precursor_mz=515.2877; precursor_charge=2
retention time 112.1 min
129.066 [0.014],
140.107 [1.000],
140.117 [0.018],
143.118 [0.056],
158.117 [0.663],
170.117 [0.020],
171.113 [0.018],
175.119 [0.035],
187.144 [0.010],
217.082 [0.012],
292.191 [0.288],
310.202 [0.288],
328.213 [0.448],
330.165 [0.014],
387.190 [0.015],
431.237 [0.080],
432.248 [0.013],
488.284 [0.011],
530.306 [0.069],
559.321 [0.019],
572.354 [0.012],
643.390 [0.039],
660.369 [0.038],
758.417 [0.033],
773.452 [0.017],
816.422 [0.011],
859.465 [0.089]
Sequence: AVTDLVGAGAR
How sure: 90%
Alternatives: none
Formula: C43H76N14O15 | Precursor mass error: -0.6 ppm | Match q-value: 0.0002 | Species: Mycobacterium tuberculosis | Order not shown by the fragments: A1-V2, G7-A10
Explained peaks:
ion	m/z
y1+	175.119
y5+	431.237
y6+	530.306
y7+	643.390
y8+	758.417
y9+	859.465
b2+	171.113
b4+	387.190
a2+	143.118
Looks chimeric with: GAELTAAELR, 2+, precursor 515.78. Ions: b2+ 129.066, y4+ 488.284, y5+ 559.321, y6+ 660.369, y7+ 773.452

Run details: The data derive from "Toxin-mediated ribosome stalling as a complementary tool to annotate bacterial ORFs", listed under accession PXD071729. Taxonomy: Mycobacterium tuberculosis H37Rv. Protease for the digest: trypsin. Mass spectrometer: Orbitrap Eclipse.